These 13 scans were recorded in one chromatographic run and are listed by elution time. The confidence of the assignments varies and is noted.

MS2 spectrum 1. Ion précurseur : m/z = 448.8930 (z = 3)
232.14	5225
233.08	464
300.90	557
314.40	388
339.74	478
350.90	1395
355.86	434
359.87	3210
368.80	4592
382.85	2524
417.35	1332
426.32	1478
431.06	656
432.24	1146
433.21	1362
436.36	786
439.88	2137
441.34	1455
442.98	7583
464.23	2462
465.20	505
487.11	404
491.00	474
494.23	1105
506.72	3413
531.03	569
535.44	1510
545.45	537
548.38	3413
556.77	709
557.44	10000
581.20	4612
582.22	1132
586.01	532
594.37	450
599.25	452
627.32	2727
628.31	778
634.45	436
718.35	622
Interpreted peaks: y2 +GR = 232.14, y4 +FD = 494.23, y5 +S = 581.20, y6 +H = 718.35, y6^2 = 359.87, y7^2 +Y = 441.34, b2 +[TMT6plex]-PH = 464.23, b3 +Y = 627.32, b4^2 +H = 382.85, b5^2 +S = 426.32, b7^2 +FD = 557.44, b8^2 +G = 586.01, y7-18^2 = 432.24, b5-18^2 = 417.35, b7-18^2 = 548.38, a2 = 436.36, a3 = 599.25, p-18^3 = 442.98, b2 13C = 465.20, y5 13C = 582.22, b3 13C = 628.31
Suggested sequence: [TMT6plex]-PHYHSFDGR, very strong, 99%
Error: -0.2 ppm | Bond coverage: 6 of 8 | Species: Homo sapiens

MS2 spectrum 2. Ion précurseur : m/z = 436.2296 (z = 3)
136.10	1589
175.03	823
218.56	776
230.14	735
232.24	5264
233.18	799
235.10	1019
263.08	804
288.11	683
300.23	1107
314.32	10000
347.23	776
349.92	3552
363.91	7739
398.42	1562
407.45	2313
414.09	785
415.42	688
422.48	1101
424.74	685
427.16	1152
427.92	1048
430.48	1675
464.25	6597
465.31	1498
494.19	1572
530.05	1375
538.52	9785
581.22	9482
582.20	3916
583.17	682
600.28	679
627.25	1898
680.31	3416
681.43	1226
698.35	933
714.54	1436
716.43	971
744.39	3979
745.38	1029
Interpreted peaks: y1 +R = 175.03, y2 +G = 232.24, y3 +D = 347.23, y4 +F = 494.19, y5 +S = 581.22, y6 +V = 680.31, y7^2 +Y = 422.48, b2 +[TMT6plex]-PH = 464.25, b3 +Y = 627.25, b3^2 = 314.32, b4^2 +V = 363.91, b5^2 +S = 407.45, b7^2 +FD = 538.52, b5-18^2 = 398.42, p-18^3 = 430.48, imm. Y = 136.10, b2 13C = 465.31, y5 13C = 582.20, y6 13C = 681.43
Suggested sequence: [TMT6plex]-PHYVSFDGR, very strong, 99%
Error: +0.1 ppm | Bond coverage: 7 of 8 | Species: Homo sapiens

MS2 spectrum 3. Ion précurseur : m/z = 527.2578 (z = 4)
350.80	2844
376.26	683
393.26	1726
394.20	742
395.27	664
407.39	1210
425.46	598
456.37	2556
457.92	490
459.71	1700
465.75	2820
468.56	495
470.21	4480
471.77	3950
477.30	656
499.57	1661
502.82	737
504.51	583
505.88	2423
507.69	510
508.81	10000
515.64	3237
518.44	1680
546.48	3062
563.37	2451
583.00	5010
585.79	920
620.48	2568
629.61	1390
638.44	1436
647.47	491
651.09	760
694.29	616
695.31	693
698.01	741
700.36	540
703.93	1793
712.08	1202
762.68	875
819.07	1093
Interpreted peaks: y4 = 470.21, y6 +EL = 712.08, y8^2 +SH = 468.56, y11^2 +EPM = 647.47, y12^2 +L = 703.93, y13^3 +H = 515.64, b3 +[TMT6plex]-SFV = 563.37, b4 +H = 700.36, b4^2 = 350.80, b5^2 +L = 407.39, b6^2 +E = 471.77, b8^2 +PM = 585.79, b9^2 +S = 629.61, b10^2 +H = 698.01, b10^3 = 465.75, b11^2 +E = 762.68, b11^3 = 508.81, b12^2 +L = 819.07, b12^3 = 546.48, y6-18 = 694.29, y11-18^2 = 638.44, b9-18^2 = 620.48, y8-18^2 or b10-18^3 = 459.71, y5 or y10^2 = 583.00
Suggested sequence: [TMT6plex]-SFVHLEPMSHELPC[Carbamidomethyl]GH, very strong, 99%
Error: -0.2 ppm | Bond coverage: 9 of 15 | Species: Homo sapiens

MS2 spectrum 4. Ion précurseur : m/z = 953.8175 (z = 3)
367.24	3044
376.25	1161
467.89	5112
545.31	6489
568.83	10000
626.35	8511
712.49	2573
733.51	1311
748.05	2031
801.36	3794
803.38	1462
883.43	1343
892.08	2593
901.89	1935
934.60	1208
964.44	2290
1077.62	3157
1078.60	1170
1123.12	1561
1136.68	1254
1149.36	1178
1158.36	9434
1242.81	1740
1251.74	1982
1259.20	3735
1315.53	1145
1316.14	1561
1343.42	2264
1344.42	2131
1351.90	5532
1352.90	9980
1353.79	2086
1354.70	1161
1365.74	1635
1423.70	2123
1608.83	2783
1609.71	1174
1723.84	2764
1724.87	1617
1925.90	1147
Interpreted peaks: y1 +K[TMT6plex] = 376.25, y2 +K[TMT6plex] = 733.51, y2^2 = 367.24, y4 +SN = 934.60, y4^2 = 467.89, y6 +SN[Deamidated] = 1136.68, y6^2 = 568.83, y7 +D = 1251.74, y7^2 = 626.35, y9 +GD = 1423.70, y9^2 = 712.49, y10^2 +A = 748.05, y12^2 +C[Carbamidomethyl]Q = 892.08, y17^2 = 1158.36, y19^2 +SD = 1259.20, b3 +[TMT6plex]-LSD = 545.31, b6 +AGQ = 801.36, b7 +Y = 964.44, b8 +L = 1077.62, b10 +C[Carbamidomethyl]Q = 1365.74, b13 +AGD = 1608.83, b14 +D = 1723.84, b16 +SN[Deamidated] = 1925.90, b19^2 +SNK[TMT6plex] = 1242.81, y12-17^2 or y12-18^2 = 883.43, b8 13C = 1078.60, b13 13C = 1609.71, b14 13C = 1724.87
Suggested sequence: [TMT6plex]-LSDAGQYLC[Carbamidomethyl]QAGDDSN[Deamidated]SNK[TMT6plex]K[TMT6plex], moderate, 80% or [TMT6plex]-LSDAGQYLC[Carbamidomethyl]QAGDDSNSN[Deamidated]K[TMT6plex]K[TMT6plex], very weak, 20%
Positional isomers that this scan does not fully resolve.
Species: Homo sapiens

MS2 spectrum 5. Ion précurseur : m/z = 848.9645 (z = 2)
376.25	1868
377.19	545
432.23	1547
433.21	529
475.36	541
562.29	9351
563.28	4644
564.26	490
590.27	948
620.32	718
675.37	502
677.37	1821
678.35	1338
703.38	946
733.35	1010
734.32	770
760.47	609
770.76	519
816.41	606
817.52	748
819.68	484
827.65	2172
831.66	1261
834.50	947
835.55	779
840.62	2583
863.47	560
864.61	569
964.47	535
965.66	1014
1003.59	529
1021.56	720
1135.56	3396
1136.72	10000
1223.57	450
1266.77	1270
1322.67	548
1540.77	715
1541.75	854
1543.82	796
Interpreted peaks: y1 +K[TMT6plex] = 376.25, y2 +V = 475.36, y3 +S = 562.29, y4 +N[Deamidated] = 677.37, y5 +W = 863.47, y6 +T = 964.47, b2 +[TMT6plex]-SD = 432.23, b4 +TS = 620.32, b5 +L = 733.35, b6 +T = 834.50, b8 +WN[Deamidated] = 1135.56, b6-18 = 816.41, y1 13C = 377.19, b2 13C = 433.21, y3 13C = 563.28
Suggested sequence: [TMT6plex]-SDTSLTWN[Deamidated]SVK[TMT6plex], very strong, 99%
Error: +3.5 ppm | Bond coverage: 8 of 10 | Species: Homo sapiens

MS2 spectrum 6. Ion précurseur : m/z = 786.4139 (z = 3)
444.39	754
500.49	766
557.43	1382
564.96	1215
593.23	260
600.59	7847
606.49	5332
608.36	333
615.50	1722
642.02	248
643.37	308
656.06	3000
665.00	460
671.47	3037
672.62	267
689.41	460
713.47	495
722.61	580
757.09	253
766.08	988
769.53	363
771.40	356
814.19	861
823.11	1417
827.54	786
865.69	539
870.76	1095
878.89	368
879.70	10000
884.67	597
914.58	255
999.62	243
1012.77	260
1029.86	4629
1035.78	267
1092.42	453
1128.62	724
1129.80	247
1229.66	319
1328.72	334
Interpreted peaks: y5 = 600.59, y6 +I = 713.47, y7 +N = 827.54, y8 +S = 914.58, b3 +[TMT6plex]-HQL = 608.36, b4 +Y = 771.40, b5 +I = 884.67, b6 +D = 999.62, b6^2 = 500.49, b9 +ETV = 1328.72, b9^2 = 665.00, b10^2 +N[Deamidated] = 722.61, b11^2 +S = 766.08, b12^2 +N = 823.11, b13^2 +I = 879.70, b16^2 +PTN = 1035.78, b9-18^2 = 656.06, b11-18^2 = 757.09, b12-18^2 = 814.19, b13-18^2 = 870.76, y10^2 or b7^2 = 564.96, y11-18^2 or b8-18^2 = 606.49, y11^2 or b8^2 = 615.50
Suggested sequence: [TMT6plex]-HQLYIDETVN[Deamidated]SNIPTNLR, very strong, 98%
Error: -1.1 ppm | Bond coverage: 10 of 17 | Species: Homo sapiens

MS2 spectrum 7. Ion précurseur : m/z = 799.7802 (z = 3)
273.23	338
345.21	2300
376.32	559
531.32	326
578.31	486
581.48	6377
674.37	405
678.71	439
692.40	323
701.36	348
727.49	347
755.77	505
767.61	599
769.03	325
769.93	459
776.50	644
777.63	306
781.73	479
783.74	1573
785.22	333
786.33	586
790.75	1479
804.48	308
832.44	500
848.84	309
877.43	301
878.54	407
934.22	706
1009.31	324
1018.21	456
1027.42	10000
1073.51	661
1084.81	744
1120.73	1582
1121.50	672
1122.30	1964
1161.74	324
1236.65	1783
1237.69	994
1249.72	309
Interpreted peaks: y1 +K[TMT6plex] = 376.32, y3 +TT = 578.31, y5 +PE = 804.48, y6 +K[TMT6plex] = 1161.74, y6^2 = 581.48, y8^2 +AD = 674.37, y13^2 = 934.22, y14^2 +W = 1027.42, b1 +[TMT6plex]-N[Deamidated] = 345.21, b2 +W = 531.32, b4 +GL = 701.36, b9 = 1236.65, y14-18^2 = 1018.21, b9 13C = 1237.69
Suggested sequence: [TMT6plex]-N[Deamidated]WGLSVYADK[TMT6plex]PETTK[TMT6plex], very strong, 99%
Error: -0.4 ppm | Bond coverage: 8 of 14 | Species: Homo sapiens

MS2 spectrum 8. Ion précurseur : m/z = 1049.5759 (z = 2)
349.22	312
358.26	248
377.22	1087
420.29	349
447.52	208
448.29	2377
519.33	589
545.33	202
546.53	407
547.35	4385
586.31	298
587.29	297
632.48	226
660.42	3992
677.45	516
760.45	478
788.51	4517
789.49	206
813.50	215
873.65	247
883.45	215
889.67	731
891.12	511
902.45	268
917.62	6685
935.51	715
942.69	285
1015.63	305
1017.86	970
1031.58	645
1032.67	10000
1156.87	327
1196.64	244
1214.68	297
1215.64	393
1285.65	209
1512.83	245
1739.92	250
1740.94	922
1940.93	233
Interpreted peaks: y5 = 545.33, y9 = 917.62, y12 +PAE = 1214.68, y17 = 1739.92, b1 +[TMT6plex]-Q = 358.26, b6 = 883.45, y12-18 = 1196.64
Suggested sequence: [TMT6plex]-QPAVEEPAEVTATVLASR with an M+1 precursor, weak, 40%

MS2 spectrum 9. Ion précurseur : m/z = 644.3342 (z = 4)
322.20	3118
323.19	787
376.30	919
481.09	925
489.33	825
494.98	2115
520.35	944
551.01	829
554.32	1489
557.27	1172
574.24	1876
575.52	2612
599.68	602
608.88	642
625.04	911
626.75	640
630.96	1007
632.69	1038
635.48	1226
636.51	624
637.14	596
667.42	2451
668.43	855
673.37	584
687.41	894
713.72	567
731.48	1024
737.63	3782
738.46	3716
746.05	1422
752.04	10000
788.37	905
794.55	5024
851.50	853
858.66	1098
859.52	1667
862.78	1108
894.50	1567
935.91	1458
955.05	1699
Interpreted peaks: no assignments
Suggested sequence: no confident match

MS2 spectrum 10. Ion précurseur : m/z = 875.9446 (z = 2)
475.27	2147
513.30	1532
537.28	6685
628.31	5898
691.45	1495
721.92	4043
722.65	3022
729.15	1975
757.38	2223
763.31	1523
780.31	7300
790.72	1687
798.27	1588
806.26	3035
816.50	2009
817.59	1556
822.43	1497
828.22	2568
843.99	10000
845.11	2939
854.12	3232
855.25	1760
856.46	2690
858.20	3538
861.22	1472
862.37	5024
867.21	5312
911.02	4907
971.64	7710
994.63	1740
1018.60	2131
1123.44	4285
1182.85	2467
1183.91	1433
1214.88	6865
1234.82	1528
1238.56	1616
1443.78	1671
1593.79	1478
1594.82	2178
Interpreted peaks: y4 = 537.28, y6 +QD = 780.31, y9 +EVN[Deamidated] = 1123.44, y10 +D = 1238.56, b3 +[TMT6plex]-GLI = 513.30, b4 +D = 628.31, b5 +E = 757.38, b6 +V = 856.46, y6-17 = 763.31, p-18^2 = 867.21
Suggested sequence: [TMT6plex]-GLIDEVN[Deamidated]QDFTNR, very strong, 99%
Error: +0.6 ppm | Bond coverage: 6 of 12 | Species: Homo sapiens

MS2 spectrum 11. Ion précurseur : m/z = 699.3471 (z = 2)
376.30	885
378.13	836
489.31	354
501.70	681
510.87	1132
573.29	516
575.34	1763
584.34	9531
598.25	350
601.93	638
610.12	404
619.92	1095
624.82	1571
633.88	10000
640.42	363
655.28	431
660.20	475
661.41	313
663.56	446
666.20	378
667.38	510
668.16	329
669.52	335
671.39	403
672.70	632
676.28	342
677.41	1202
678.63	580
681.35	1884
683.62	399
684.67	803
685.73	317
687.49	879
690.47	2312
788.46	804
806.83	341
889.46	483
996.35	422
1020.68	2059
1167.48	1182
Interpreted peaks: y3 +M[Oxidation]VL = 378.13, b3 +[TMT6plex]-DLD = 573.29, b4 +S = 660.20, b5 +Q = 788.46, b6 +T = 889.46, b7 +M = 1020.68, b8 +M[Oxidation] = 1167.48, p-18^2 = 690.47
Suggested sequence: [TMT6plex]-DLDSQTMM[Oxidation]VL, strong, 85%
Error: +1.1 ppm | Bond coverage: 6 of 9 | Species: Homo sapiens

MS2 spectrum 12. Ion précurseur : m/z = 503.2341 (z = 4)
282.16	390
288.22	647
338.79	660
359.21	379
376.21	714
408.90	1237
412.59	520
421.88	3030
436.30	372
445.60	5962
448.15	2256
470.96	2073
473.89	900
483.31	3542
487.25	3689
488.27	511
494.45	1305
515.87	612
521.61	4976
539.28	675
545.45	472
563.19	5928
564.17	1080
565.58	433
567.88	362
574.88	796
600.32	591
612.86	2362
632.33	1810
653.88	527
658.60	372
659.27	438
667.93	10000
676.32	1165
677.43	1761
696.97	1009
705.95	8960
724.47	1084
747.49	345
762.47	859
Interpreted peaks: y2 +LR = 288.22, y3 +C[Carbamidomethyl] = 448.15, y4 +D = 563.19, y4^2 = 282.16, y5 +L = 676.32, y5^2 = 338.79, y6 +A = 747.49, y8^2 +YE[Cation:Ca] = 539.28, y9^2 +F = 612.86, y10^2 +E = 677.43, y11^2 +G = 705.95, y12^2 +L = 762.47, b1 +[TMT6plex]-E = 359.21, b2 +Q = 487.25, b3 +L = 600.32, b8^2 = 632.33, b9^2 +A = 667.93, b10^2 +L = 724.47, y11-18^2 = 696.97, b2 13C = 488.27, y4 13C = 564.17
Suggested sequence: [TMT6plex]-EQLGEFYEALDC[Carbamidomethyl]LR with a calcium ion in place of two protons (+37.947 Da); the site is not settled, strong, 90%
Species: Homo sapiens

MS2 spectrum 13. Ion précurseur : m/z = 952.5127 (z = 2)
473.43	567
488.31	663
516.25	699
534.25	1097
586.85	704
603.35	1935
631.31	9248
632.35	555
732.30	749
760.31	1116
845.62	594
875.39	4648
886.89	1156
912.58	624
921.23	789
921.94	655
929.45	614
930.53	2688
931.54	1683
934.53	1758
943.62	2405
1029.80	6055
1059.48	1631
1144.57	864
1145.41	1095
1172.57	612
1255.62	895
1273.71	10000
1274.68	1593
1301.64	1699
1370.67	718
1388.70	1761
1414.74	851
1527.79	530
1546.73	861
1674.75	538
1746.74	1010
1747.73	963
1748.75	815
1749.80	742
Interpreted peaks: y5 = 603.35, y7 +IE = 845.62, y9 +AL = 1029.80, y10 +D = 1144.57, y11 +E = 1273.71, y12 +N[Deamidated] = 1388.70, y14 +GT = 1546.73, b4 = 516.25, b5 +N[Deamidated] = 631.31, b6 +E = 760.31, b7 +D = 875.39, b9 +AL = 1059.48, b10 +I = 1172.57, b11 +E = 1301.64, b12 +I = 1414.74, b13 +L = 1527.79, y11-18 = 1255.62, y12-18 = 1370.67, b8-17 = 929.45, a4 = 488.31, p-18^2 = 943.62, b5 13C = 632.35, y11 13C = 1274.68
Suggested sequence: [TMT6plex]-GAGTN[Deamidated]EDALIEILTTR, very strong, 99%
Error: +0.4 ppm | Bond coverage: 10 of 15 | Species: Homo sapiens

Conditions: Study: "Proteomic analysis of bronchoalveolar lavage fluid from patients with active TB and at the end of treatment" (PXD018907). Species of origin: Homo sapiens. Conditions of this sample: material: bronchoalveolar lavage fluid supernatant; mixed groups: active TB pretreatment and end of treatment in one TMT set; extract: albumin and IgG depleted, C18 StageTip fractionated peptides; fraction: fraction 3. The sample was digested using trypsin. Fragment spectra were generated by CID and measured on Orbitrap Fusion Lumos. Fragment tolerance: 0.5 m/z.